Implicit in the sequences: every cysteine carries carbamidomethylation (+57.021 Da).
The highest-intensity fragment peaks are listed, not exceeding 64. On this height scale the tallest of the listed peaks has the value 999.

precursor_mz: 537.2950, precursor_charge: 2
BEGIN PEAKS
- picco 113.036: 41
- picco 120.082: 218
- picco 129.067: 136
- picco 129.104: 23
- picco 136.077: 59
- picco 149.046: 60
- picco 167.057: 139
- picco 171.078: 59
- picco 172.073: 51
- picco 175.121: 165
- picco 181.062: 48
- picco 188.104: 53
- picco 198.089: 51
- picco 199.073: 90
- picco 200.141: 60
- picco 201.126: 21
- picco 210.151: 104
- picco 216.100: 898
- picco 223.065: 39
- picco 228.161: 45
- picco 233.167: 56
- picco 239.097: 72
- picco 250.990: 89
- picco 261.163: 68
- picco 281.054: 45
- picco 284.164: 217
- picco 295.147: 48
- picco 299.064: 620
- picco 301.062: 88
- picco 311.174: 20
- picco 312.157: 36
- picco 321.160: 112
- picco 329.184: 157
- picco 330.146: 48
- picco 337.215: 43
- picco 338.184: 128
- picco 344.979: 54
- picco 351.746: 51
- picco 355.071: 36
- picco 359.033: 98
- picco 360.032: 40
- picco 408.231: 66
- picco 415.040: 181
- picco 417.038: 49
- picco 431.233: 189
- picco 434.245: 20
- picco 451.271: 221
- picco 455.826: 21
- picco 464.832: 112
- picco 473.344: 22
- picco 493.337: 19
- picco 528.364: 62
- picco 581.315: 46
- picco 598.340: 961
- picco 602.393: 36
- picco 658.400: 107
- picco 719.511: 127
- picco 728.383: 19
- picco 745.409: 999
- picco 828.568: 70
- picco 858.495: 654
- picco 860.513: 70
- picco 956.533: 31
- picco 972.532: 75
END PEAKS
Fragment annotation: 175.121 (y1 +R); 338.184 (y2 +Y); 451.271 (y3 +L); 598.340 (y4 +F); 745.409 (y5 +F); 858.495 (y6 +L); 972.532 (y7 +N); 216.100 (b2 +TN); 329.184 (b3 +L); 321.160 (y2-NH3); 434.245 (y3-NH3); 581.315 (y4-NH3); 728.383 (y5-NH3); 198.089 (b2-H2O); 199.073 (b2-NH3); 311.174 (b3-H2O); 312.157 (b3-NH3); 188.104 (a2); 233.167 (int. LF-CO); 261.163 (int. LF); 295.147 (int. FF); 408.231 (int. LFF); 120.082 (immonium F); 136.077 (immonium Y)
Proposed peptides:
#1 TNLFFLYR | 0.99
Modified residues: none
Elemental formula: C53H76N12O12
Calculated monoisotopic mass: 1072.5706 Da
Precursor mass error: +4.5 ppm
Taxon: Homo sapiens
Neutral mass: 1072.575 Da
Order not fixed by the main ion series: none

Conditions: The biological material was derived from Homo sapiens. Fragmented by HCD.